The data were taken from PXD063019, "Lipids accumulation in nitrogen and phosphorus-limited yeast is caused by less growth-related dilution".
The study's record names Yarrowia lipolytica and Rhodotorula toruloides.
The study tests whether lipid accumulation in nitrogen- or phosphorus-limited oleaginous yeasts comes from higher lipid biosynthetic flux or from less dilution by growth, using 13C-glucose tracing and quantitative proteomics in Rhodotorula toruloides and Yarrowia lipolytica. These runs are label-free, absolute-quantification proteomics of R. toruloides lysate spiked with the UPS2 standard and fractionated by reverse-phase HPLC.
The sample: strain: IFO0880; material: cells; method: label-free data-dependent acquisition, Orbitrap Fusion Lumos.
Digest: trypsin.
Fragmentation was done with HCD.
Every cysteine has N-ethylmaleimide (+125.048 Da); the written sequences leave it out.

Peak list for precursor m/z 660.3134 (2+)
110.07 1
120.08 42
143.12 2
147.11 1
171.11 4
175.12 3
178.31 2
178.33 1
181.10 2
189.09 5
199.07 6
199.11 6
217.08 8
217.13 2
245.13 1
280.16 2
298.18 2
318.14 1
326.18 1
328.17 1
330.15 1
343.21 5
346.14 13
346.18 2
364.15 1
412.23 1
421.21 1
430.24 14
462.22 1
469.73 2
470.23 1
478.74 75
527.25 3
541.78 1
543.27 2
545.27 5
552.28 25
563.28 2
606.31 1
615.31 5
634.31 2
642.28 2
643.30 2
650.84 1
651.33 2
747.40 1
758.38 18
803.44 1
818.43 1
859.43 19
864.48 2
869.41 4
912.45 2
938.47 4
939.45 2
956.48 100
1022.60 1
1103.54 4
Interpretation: DTFPTVNDSPAR
Posterior probability: 99%
PTMs: none
Calculated mass: 1318.6153 Da
Error: -2.3 ppm
Matched intensity: 90%
Backbone bonds with an ion: 8 of 11
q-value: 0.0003
Neutral mass: 1318.612 Da
Order not shown by the fragments: D1-T2, V6-N7, P10-A11
What each peak is: y1 175.12; y3 343.21; y4 430.24; y5 545.27; y7 758.38; y8 859.43; y9 956.48; y9(2+) 478.74; y10 1103.54; y10(2+) 552.28; b2 217.08; b3 364.15; y3-NH3 326.18; y4-H2O 412.23; y6-NH3 642.28; y8-H2O(2+) 421.21; y9-H2O 938.47; y9-NH3 939.45; y9-H2O(2+) 469.73; y9-NH3(2+) 470.23; y10-H2O(2+) 543.27; b2-H2O 199.07; b3-H2O 346.14; b6-H2O 643.30; a2 189.09; internal-PT-CO 171.11; internal-PT-H2O 181.10; internal-PT 199.11; internal-FP-CO 217.13; internal-FP 245.13; internal-PTV-H2O 280.16; internal-PTV 298.18; internal-PTVND 527.25; Imm-F 120.08